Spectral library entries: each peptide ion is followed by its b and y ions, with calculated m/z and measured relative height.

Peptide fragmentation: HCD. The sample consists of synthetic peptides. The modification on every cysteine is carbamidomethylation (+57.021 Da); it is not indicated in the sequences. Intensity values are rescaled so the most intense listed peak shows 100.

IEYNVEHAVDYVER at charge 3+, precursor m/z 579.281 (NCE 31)
pico 175.119 intens. 11 [y(1)]
pico 243.134 intens. 44 [b(2)]
pico 304.162 intens. 4 [y(2)]
pico 403.230 intens. 5 [y(3)]
pico 406.197 intens. 1 [b(3)]
pico 443.209 intens. 2 [b(7)^2+]
pico 494.746 intens. 28 [y(8)^2+]
pico 559.267 intens. 12 [y(9)^2+]
pico 566.293 intens. 29 [y(4)]
pico 608.801 intens. 14 [y(10)^2+]
pico 665.823 intens. 28 [y(11)^2+]
pico 681.320 intens. 24 [y(5)]
pico 747.355 intens. 100 [y(12)^2+]
pico 748.351 intens. 24 [b(6)]
pico 780.389 intens. 27 [y(6)]
pico 811.876 intens. 54 [y(13)^2+]
pico 851.426 intens. 44 [y(7)]
pico 988.485 intens. 40 [y(8)]
pico 1117.527 intens. 29 [y(9)]
pico 1216.596 intens. 7 [y(10)]
pico 1330.639 intens. 2 [y(11)]

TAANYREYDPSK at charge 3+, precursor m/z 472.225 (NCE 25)
pico 147.113 intens. 4 [y(1)]
pico 173.092 intens. 21 [b(2)]
pico 234.145 intens. 2 [y(2)]
pico 244.129 intens. 2 [b(3)]
pico 331.198 intens. 36 [y(3)]
pico 529.251 intens. 2 [y(8)^2+]
pico 542.738 intens. 2 [b(9)^2+]
pico 586.273 intens. 10 [y(9)^2+]
pico 621.791 intens. 100 [y(10)^2+]
pico 657.310 intens. 38 [y(11)^2+]

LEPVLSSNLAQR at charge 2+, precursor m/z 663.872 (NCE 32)
pico 175.119 intens. 8 [y(1)]
pico 243.134 intens. 25 [b(2)]
pico 303.178 intens. 5 [y(2)]
pico 340.187 intens. 5 [b(3)]
pico 374.215 intens. 10 [y(3)]
pico 439.255 intens. 4 [b(4)]
pico 444.749 intens. 2 [y(8)^2+]
pico 487.299 intens. 5 [y(4)]
pico 542.809 intens. 74 [y(10)^2+]
pico 552.339 intens. 2 [b(5)]
pico 601.342 intens. 8 [y(5)]
pico 688.374 intens. 24 [y(6)]
pico 775.406 intens. 76 [y(7)]
pico 888.490 intens. 100 [y(8)]
pico 987.558 intens. 16 [y(9)]
pico 1084.611 intens. 39 [y(10)]